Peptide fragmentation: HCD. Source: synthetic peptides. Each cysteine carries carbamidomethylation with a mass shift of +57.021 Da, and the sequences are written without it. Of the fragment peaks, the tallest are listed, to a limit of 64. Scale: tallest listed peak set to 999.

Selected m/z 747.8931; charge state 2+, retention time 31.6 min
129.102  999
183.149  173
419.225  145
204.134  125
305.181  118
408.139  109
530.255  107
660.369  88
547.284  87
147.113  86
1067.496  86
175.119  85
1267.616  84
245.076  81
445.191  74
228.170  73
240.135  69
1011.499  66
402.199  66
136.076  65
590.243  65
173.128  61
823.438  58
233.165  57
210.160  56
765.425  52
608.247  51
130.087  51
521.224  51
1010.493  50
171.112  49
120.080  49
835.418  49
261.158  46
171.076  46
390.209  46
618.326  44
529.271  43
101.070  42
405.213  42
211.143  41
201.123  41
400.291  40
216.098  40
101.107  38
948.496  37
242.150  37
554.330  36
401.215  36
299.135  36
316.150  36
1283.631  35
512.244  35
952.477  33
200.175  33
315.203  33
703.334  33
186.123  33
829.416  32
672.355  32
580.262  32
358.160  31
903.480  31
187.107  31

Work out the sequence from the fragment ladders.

Converting the precursor at m/z 747.8931 (2+) to neutral mass gives 1493.772 Da.

y series | from C-terminus | start H2O + H+ (19.018):
y1 147.113: +128.095 = K
y2 204.134: +57.021 = G
y3 305.181: +101.047 = T
y4 419.225: +114.044 = N
y5 547.284: +128.059 = Q
y6 660.369: +113.085 = L/I
y7 823.438: +163.069 = Y
y8 952.477: +129.039 = E
y9 1067.496: +115.019 = D
y11 1267.616: +200.120 = a gap, perhaps L/I + S, or T + V
The whole peptide (MH+) lies 227.16 above the last y ion, matching a gap, perhaps K + V

b ions, from the N-terminus, starting at a proton (1.007):
b2 228.170: +227.163 = a gap, perhaps K + V
b3 315.203: +87.033 = S
b 672.355: +357.152 = a gap that this step does not resolve
b 835.418: +163.063 = Y
b 948.496: +113.078 = L/I

The complement of y 1067.496 lies 113.09 from b 315.203: L/I

Putting the steps together: (227.163 Da)SLDEYLQNTGK. This is not a full sequence. I and L are not distinguished.

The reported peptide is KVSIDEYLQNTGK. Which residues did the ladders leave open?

- KV: calculated 227.163, observed 227.163
Total: 1493.773 Da calculated, 1493.772 Da from the precursor.

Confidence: secure
Peak assignments:
101.07  immonium Q
101.11  a1
129.10  y1-H2O
130.09  y1-NH3
136.08  immonium Y
147.11  y1
186.12  y2-H2O
187.11  y2-NH3
200.18  a2
204.13  y2
210.16  b2-H2O
211.14  b2-NH3
228.17  b2
305.18  y3
315.20  b3
316.15  internal-SID
358.16  internal-IDE
401.22  y4-H2O
402.20  y4-NH3
405.21  internal-YLQ
408.14  internal-DEY
419.23  y4
445.19  internal-SIDE
521.22  internal-IDEY
529.27  y5-H2O
530.26  y5-NH3
547.28  y5
660.37  y6
672.36  b6
823.44  y7
835.42  b7
948.50  b8
952.48  y8
1067.50  y9
1267.62  y11